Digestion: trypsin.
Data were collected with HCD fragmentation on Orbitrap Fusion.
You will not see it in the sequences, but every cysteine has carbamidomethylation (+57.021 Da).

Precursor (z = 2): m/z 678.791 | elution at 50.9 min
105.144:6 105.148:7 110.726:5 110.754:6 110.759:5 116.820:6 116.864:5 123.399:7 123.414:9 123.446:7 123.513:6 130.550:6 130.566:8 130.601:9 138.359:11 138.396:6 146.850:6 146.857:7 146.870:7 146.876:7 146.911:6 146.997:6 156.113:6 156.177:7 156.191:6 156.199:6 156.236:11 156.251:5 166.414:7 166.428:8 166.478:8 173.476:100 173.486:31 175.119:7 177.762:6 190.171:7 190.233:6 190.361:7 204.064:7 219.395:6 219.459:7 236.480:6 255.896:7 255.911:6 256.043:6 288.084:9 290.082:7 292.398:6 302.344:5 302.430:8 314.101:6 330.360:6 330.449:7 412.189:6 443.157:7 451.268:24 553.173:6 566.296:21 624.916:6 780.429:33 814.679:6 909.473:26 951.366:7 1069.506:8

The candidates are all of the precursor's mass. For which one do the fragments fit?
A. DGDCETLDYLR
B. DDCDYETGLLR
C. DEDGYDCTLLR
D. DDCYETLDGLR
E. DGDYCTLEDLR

Chosen: A (DGDCETLDYLR). b and y ions that find a matching peak: 7 for A, 1 for B, 1 for C, 1 for D and 3 for E.

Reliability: 0.99
Matched peaks:
175.12	y1
288.08	b3
451.27	y3
566.30	y4
780.43	y6
909.47	y7
1069.51	y8